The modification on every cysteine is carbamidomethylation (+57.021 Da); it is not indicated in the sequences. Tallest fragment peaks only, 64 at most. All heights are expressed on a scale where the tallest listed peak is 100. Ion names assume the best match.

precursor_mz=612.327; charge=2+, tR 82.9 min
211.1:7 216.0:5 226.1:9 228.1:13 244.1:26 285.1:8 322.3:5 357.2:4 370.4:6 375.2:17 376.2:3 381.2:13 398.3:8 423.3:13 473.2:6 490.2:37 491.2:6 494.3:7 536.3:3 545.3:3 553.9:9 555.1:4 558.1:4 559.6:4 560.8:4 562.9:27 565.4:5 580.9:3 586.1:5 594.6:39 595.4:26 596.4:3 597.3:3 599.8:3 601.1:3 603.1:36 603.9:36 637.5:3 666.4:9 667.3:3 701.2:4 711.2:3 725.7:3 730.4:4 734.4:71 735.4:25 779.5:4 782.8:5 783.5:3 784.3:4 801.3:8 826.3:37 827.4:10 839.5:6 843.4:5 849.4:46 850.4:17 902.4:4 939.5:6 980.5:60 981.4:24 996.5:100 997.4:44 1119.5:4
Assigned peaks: 494.3 y4, 565.4 y5 +A, 666.4 y6 +T, 826.3 y7 +C, 939.5 y8 +L, 996.5 y9 +G, 562.9 y10^2 +Q, 228.1 b2 +VQ, 285.1 b3 +G, 398.3 b4 +L, 558.1 b5 +C, 730.4 b7 +TA, 843.4 b8 +L, 553.9 y10-H2O^2, 211.1 b2-NH3, 381.2 y3 or b4-NH3, 603.1 precursor-H2O^2, 667.3 y6 13C, 827.4 y7 13C, 997.4 y9 13C
Likeliest peptide: VQGLCTALSFK (0.99)
Modifications: only the fixed ones
Formula: C54H90N14O16S
Calculated monoisotopic mass: 1222.6380 Da
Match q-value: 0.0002
Residues the ladder does not order: S9-K11

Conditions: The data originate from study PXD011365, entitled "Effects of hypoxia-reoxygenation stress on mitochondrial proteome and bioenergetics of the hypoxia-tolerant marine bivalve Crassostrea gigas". Organism of origin: Magallana gigas. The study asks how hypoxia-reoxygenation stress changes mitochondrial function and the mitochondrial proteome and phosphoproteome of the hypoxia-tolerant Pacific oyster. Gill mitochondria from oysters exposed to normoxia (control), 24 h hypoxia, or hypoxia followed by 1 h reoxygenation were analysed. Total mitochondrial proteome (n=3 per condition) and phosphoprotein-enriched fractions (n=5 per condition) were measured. The sample: material: gill mitochondria; extract: phosphoprotein-enriched mitochondrial proteins. Digestion was done with trypsin. The fragments were produced by CID. Low-resolution MS/MS; allow 0.5 m/z on fragment masses.